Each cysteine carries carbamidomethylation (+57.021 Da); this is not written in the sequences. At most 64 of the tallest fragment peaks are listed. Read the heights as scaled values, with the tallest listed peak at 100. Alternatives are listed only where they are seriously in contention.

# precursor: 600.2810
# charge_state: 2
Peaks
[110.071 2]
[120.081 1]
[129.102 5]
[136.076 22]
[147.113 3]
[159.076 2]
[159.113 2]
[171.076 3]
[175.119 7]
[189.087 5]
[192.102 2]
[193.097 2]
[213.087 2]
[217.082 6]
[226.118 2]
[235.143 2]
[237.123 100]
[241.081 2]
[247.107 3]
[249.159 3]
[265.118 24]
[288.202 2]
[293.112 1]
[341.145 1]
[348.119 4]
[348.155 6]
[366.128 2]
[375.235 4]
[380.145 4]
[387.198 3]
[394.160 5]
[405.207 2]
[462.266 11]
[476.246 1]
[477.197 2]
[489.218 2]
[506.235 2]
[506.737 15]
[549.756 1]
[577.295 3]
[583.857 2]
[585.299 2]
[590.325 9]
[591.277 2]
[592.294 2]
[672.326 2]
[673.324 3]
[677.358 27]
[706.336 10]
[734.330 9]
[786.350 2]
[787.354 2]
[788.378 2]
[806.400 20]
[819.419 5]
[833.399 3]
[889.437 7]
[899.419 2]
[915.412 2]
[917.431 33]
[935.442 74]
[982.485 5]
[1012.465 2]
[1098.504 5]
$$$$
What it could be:
- TYT[Formyl]ESQSSLR - 90%
Modifications: formylation on T3; Formula: C49H78N14O21; Matched intensity: 72%; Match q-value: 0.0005; Organism: Homo sapiens; Observed mass: 1198.547 Da; Order taken from the database: none
Peak labels: Imm-Y (136.076), y1 (175.119), ES-CO internal (189.087), ES internal (217.082), a2 (237.123), b2-H2O (247.107), b2 (265.118), y2 (288.202), YT[Formyl] internal (293.112), y3 (375.235), b3 (394.160), y4 (462.266), y9²⁺ (549.756), y5 (590.325), p-H2O²⁺ (591.277), y6 (677.358), y7 (806.400), y8-H2O (917.431), y8 (935.442), y9 (1098.504)

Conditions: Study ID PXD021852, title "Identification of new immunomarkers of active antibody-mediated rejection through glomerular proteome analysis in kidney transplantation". Origin (species): Homo sapiens. The sample: material: laser-microdissected glomeruli from FFPE kidney allograft biopsy. Protein digestion was performed with trypsin. Acquisition was done on Orbitrap Fusion Lumos.